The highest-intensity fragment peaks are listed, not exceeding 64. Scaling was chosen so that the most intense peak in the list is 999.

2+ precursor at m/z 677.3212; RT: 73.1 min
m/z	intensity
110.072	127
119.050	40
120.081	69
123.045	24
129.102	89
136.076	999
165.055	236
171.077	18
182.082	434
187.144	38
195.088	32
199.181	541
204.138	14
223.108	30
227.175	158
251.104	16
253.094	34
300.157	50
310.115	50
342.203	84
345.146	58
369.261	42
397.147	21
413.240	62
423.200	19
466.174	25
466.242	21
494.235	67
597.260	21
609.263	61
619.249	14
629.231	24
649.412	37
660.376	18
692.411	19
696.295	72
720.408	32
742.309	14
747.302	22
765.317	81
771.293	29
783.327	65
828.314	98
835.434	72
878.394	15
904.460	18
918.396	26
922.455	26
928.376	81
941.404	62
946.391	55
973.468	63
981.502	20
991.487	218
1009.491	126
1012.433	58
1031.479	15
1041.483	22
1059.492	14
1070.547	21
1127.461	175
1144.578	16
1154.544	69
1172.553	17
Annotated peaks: {"182.08": "y(1)", "345.15": "y(2)", "771.29": "y(6)", "828.31": "y(7)", "941.40": "y(8)", "1012.43": "y(9)", "1127.46": "y(10)", "227.18": "b(2)", "342.20": "b(3)", "413.24": "b(4)", "720.41": "b(7)", "835.43": "b(8)", "922.46": "b(9)", "1009.49": "b(10)", "1172.55": "b(11)", "904.46": "b(9)-H2O", "991.49": "b(10)-H2O", "1154.54": "b(11)-H2O", "199.18": "a(2)", "692.41": "a(7)", "981.50": "a(10)", "195.09": "int GH", "223.11": "int SY-CO", "251.10": "int SY", "253.09": "int HD", "300.16": "int LDA", "310.12": "int GHD", "397.15": "int GHDS", "423.20": "int LGHD", "110.07": "imm(H)", "136.08": "imm(Y)"}
Candidates:
#1 LLDALGHDSSYY | confident
Modified residues: none | Calculated monoisotopic mass: 1352.6248 Da | Mass error: +2.2 ppm | Share of listed intensity explained: 72% | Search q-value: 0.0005 | Protein: Uveal autoantigen with coiled-coil domains and ankyrin repeats (UACA, Q9BZF9)

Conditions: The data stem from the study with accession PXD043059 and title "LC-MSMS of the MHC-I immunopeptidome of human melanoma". The sample derives from Homo sapiens. Conditions of this sample: extract: MHC class I immunoprecipitated peptides. The peptides were analyzed without enzymatic digestion. The mass spectrometer used for acquisition was orbitrap.